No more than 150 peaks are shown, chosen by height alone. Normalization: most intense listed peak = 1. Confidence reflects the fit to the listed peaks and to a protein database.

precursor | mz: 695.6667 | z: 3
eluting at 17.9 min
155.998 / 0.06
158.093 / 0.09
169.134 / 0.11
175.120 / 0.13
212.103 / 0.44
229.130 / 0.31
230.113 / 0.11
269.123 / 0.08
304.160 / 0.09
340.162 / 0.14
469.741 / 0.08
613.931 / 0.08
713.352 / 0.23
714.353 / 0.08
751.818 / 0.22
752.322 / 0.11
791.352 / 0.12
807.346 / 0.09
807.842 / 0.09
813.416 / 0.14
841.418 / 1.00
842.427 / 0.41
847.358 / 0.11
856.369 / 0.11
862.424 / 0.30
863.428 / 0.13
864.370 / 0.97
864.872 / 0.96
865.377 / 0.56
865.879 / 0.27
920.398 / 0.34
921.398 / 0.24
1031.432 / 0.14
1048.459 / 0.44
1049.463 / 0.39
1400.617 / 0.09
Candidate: ALNREEQPVQETEQEER
Estimated probability: 99%
Lower-ranked matches: none found
Modified residues: none
Molecular formula: C84H137N27O35
Monoisotopic mass: 2083.9770 Da
Error: +0.6 ppm
Explained intensity: 43%
Cleavages seen: 8 of 16
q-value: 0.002
Neutral mass: 2083.978 Da
Order not fixed by the main ion series: A1-E6, T12-E15
Explained peaks: y1-NH3+ at 158.093; y1+ at 175.120; y2+ at 304.160; b8++ at 469.741; b6+ at 713.352; b6+ M+1 at 714.353; y6+ at 791.352; y13-NH3++ at 807.346; y13-NH3++ M+1 at 807.842; b7+ at 841.418; b7+ M+1 at 842.427; y7+ at 920.398; y7+ M+1 at 921.398; y8-NH3+ at 1031.432; y8+ at 1048.459; y8+ M+1 at 1049.463

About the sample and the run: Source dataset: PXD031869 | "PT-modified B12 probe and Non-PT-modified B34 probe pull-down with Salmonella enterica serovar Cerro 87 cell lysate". Derived from Salmonella enterica subsp. enterica serovar Cerro. Pull-down of proteins from Salmonella enterica serovar Cerro 87 lysate using biotinylated DNA probes with or without phosphorothioate (PT) modification. The design compares proteins bound to the PT-modified probe (B12) with those bound to the non-PT probe (B34), which has the same sequence. Experimental condition: strain: Cerro 87; material: cell lysate pull-down; medium: LB; treatment: PT-modified DNA probe B12 pull-down. Proteolysis was carried out with trypsin. Instrument used: Q Exactive.